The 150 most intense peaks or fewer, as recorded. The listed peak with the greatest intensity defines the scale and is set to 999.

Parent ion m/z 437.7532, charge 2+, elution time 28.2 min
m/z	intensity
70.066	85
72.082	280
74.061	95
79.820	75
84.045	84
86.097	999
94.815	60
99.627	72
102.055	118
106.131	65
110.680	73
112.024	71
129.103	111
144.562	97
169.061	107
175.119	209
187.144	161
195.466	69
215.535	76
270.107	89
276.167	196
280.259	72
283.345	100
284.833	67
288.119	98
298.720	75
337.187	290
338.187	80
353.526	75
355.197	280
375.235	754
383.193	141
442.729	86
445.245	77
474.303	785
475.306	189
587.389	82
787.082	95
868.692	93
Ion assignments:
immonium V 72.082
immonium T 74.061
immonium E-H2O 84.045
immonium L/I 86.097
a1 102.055
b2-H2O 169.061
y1 175.119
b3-H2O 270.107
y2 276.167
b3 288.119
y3 375.235
b4-H2O 383.193
y4 474.303
y4 isotope 475.306
y5 587.389
Peptide: EGTIVVTR 0.99
PTMs: none
Chemical formula: C37H67N11O13
Theoretical neutral mass: 873.4920 Da
Matched intensity: 64%
Bonds covered: 5 of 7
From protein: mannose-1-phosphate guanylyltransferase (gmppb, A0A8C4GGE3)
Residues: 132-139
Neutral mass: 873.492 Da
Order not fixed by the main ion series: E1-T3

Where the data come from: Sample species: Dicentrarchus labrax. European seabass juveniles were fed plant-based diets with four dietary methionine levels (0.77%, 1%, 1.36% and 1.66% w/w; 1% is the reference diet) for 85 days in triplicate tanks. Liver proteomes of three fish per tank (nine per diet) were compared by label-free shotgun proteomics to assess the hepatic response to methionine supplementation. Experimental condition: material: liver; time: 85 days of feeding. The protease used was trypsin. The mass spectrometer used for acquisition was Q Exactive.